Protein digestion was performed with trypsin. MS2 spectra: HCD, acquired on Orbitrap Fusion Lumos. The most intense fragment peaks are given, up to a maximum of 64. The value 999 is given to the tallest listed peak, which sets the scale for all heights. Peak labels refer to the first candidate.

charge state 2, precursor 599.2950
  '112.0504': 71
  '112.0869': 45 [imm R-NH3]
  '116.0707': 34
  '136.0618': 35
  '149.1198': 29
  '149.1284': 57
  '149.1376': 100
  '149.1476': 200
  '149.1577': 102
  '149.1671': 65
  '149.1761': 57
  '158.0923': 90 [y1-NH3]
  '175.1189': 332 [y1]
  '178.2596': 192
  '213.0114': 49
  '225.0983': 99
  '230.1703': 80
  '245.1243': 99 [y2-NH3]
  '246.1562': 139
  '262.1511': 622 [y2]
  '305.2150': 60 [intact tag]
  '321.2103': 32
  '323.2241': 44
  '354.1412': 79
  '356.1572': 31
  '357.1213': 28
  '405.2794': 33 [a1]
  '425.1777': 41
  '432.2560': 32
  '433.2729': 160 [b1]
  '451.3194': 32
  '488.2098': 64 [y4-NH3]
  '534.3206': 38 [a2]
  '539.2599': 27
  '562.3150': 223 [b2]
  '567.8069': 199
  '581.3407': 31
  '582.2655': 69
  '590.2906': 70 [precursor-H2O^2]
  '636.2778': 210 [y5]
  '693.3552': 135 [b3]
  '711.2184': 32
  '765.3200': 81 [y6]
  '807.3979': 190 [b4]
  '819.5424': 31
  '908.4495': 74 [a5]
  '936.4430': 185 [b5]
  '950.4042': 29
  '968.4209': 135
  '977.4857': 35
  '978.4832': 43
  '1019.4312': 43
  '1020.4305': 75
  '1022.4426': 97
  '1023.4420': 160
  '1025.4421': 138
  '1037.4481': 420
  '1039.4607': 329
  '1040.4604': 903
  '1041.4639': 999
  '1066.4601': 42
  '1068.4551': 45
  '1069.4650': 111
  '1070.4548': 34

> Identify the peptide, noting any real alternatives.
#1 [+304.2071]-QEMNESR [99%]

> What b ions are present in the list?
b1, b2, b3, b4 and b5.

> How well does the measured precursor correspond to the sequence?
Theory gives m/z 599.2963; the error is then -2.2 ppm.